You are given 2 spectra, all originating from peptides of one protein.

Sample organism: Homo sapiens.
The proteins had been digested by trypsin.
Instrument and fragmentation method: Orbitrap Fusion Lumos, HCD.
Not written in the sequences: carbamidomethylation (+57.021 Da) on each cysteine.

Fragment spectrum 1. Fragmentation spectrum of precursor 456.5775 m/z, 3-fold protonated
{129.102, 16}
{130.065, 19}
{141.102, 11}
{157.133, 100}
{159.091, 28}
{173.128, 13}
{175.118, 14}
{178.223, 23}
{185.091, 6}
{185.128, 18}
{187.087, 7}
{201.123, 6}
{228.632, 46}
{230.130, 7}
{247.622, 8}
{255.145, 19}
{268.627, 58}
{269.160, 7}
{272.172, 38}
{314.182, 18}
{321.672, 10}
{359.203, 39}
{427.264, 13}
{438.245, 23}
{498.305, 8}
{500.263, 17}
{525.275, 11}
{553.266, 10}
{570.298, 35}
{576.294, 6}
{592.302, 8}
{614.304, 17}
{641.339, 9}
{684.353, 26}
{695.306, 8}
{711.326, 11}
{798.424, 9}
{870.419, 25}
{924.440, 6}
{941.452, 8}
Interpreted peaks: y1 +R at 175.118; y2 +P at 272.172; y3 +S at 359.203; y4^2+ +P at 228.632; y5 +N at 570.298; y7 +WN at 870.419; y8 +A at 941.452; y9^2+ +K(+114.04) at 592.302; b2 +AI at 185.128; b3 +K(+114.04) at 427.264; b4 +A at 498.305; b6 +WN at 798.424; y2-NH3 at 255.145; y4-H2O at 438.245; y5-NH3 at 553.266; a2 at 157.133; internal PS at 185.091; internal K(+114.04)A at 314.182; internal K(+114.04)AW at 500.263; internal K(+114.04)AWN at 614.304; Imm-W at 159.091
Proposed peptides:
1. AIK(+114.04)AWNNPSPR (99%)

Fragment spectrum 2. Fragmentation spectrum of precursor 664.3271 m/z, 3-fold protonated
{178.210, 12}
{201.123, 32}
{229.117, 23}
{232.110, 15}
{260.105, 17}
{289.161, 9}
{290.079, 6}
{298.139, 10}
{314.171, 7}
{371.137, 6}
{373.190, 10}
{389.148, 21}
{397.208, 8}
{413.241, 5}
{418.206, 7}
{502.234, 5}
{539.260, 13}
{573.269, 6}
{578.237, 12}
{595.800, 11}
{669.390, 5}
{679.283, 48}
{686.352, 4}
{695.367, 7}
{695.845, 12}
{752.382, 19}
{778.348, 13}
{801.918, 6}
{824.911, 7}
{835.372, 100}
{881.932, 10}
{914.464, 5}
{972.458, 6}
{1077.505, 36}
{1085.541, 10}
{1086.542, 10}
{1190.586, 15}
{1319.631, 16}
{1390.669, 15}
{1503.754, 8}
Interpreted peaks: y2 +NR at 289.161; y3 +E at 418.206; y4 +C at 578.237; y5 +T at 679.283; y6 +V at 778.348; y7 +G at 835.372; y8 +K(+114.04) at 1077.505; y8^2+ at 539.260; y9 +L at 1190.586; y9^2+ at 595.800; y10 +E at 1319.631; y11 +A at 1390.669; y11^2+ at 695.845; y12 +L at 1503.754; y12^2+ at 752.382; y13^2+ +V at 801.918; y14^2+ +C at 881.932; b2 +VE at 229.117; b3 +C at 389.148; b8 at 914.464; b3-H2O at 371.137; a2 at 201.123; internal CV-CO at 232.110; internal CV at 260.105; internal EC at 290.079; internal LAE at 314.171; internal CVL at 373.190; internal VLAE at 413.241; internal ECVL at 502.234
Proposed peptides:
1. VECVLAELK(+114.04)GVTCENR (99%)

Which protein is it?
Ribosomal biogenesis protein LAS1L (LAS1L, Q9Y4W2).

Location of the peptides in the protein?
AIKAWNNPSPR (293-303), VECVLAELKGVTCENR (304-319).

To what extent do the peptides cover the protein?
4% of the protein: 27 of 734 residues.